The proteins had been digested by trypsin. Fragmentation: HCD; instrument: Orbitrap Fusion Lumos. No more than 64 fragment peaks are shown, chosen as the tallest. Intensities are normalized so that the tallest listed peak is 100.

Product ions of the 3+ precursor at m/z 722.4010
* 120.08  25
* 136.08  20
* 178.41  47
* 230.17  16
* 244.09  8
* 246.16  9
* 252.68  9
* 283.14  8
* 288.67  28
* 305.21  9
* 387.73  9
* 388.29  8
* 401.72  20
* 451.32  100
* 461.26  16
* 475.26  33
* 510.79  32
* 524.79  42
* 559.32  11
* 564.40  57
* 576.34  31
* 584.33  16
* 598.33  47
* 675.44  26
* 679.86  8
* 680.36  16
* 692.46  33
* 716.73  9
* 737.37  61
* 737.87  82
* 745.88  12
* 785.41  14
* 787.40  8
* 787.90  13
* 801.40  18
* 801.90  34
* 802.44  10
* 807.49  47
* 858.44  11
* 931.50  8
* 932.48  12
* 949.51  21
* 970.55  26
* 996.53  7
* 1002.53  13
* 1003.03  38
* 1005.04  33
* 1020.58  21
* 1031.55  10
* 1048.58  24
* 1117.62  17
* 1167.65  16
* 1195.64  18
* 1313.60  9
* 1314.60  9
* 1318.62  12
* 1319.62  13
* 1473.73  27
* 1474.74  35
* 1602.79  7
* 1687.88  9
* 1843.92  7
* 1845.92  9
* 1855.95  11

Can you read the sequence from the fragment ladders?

The precursor at m/z 722.4010, charge 3+, has a neutral mass of 2164.181 Da.

The y ions, taken from the C-terminus, build up from water plus a proton (19.018):
y1 451.32: +432.30 = K(+304.21)
y2 564.40: +113.08 = L/I
y3 692.46: +128.06 = Q
y4 807.49: +115.03 = D
y5 970.55: +163.06 = Y
y6 1117.62: +147.07 = F
The gap from the last y ion to the whole peptide (MH+) is 1047.57, which corresponds to residues left unassigned

For the b series, read from the N-terminus and start from a proton (1.007):
b2 576.34: +575.33 = a gap that may be D + R, after taking off the terminal +304.21 (this step gives no order)
b4 802.44: +226.10 = a gap that may be E + P (this step gives no order)
b5 949.51: +147.07 = F
b6 1048.58: +99.07 = V
b7 1195.64: +147.06 = F
b9 1473.73: +278.09 = a gap that may be D + Y, or F + M, or M + M(+15.99) (this step gives no order)
End of the b ladder to MH+ - H2O: 673.45 = residues left unassigned

Partial sequence: {575.33}{226.10}FVFYDQLK[TMTpro]. Read L as L or I.

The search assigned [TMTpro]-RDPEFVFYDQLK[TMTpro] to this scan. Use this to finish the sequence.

575.33 Da is [TMTpro]-RD, whose residues add up to 575.335.
226.10 Da is PE, whose residues add up to 226.095.
Calculated mass 2164.181 Da; observed 2164.181 Da.

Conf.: confident, 99%
Identified fragments:
* 120.08 = immonium F
* 136.08 = immonium Y
* 244.09 = int(DQ)
* 288.67 = b2(2+)
* 305.21 = whole tag
* 401.72 = b4(2+)
* 451.32 = y1
* 475.26 = b5(2+)
* 524.79 = b6(2+)
* 559.32 = y6(2+)
* 564.40 = y2
* 576.34 = b2
* 598.33 = b7(2+)
* 675.44 = y3-17
* 679.86 = b8(2+)
* 692.46 = y3
* 716.73 = precursor-17(3+)
* 737.37 = b9(2+)
* 737.87 = b9(2+)+i
* 785.41 = b4-17
* 801.40 = b10(2+)
* 801.90 = b10(2+)+i
* 802.44 = b4
* 807.49 = y4
* 931.50 = b5-18
* 932.48 = b5-17
* 949.51 = b5
* 970.55 = y5
* 1020.58 = a6
* 1031.55 = b6-17
* 1048.58 = b6
* 1117.62 = y6
* 1167.65 = a7
* 1195.64 = b7
* 1473.73 = b9
* 1474.74 = b9+i